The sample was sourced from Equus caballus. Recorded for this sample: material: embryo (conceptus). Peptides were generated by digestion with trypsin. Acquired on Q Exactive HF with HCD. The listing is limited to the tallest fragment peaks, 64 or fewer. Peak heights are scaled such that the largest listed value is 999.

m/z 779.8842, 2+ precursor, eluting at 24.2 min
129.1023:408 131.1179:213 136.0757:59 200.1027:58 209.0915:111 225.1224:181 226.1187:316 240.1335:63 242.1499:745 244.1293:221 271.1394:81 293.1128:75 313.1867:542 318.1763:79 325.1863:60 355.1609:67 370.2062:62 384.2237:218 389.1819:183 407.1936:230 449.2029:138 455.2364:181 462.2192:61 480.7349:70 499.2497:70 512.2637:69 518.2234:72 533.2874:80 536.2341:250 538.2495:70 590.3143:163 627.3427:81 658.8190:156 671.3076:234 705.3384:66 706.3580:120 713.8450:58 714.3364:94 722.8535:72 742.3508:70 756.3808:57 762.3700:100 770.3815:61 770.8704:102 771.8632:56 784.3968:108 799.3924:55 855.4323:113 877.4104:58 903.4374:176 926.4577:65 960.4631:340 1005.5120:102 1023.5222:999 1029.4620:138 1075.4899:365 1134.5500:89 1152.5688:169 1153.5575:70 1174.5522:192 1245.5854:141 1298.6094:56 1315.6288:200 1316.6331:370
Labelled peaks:
m/z 129.1023: y1-18
m/z 136.0757: imm. Y
m/z 226.1187: b2-18
m/z 240.1335: PAA internal
m/z 244.1293: b2
m/z 318.1763: y3
m/z 389.1819: b3-18
m/z 407.1936: b3
m/z 455.2364: y4
m/z 512.2637: y10^2+
m/z 518.2234: b4-18
m/z 536.2341: b4
m/z 671.3076: y6
m/z 713.8450: y13-17^2+
m/z 770.8704: precursor-18^2+
m/z 784.3968: y7
m/z 855.4323: y8
m/z 926.4577: y9
m/z 1005.5120: y10-18
m/z 1023.5222: y10
m/z 1134.5500: y11-18
m/z 1152.5688: y11
m/z 1298.6094: b12
m/z 1315.6288: y12
Best candidate: DKYEPAAISEHGNK
Est. probability: 0.90
Chemical formula: C67H103N19O24
Precursor mass error: +7.4 ppm
Explained intensity: 43%
Backbone bonds with an ion: 10 of 13
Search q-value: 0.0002
From protein: Sodium/potassium-transporting ATPase subunit alpha-1 (ATP1A1, P18907)
Location: 8-21
Measured neutral mass: 1557.754 Da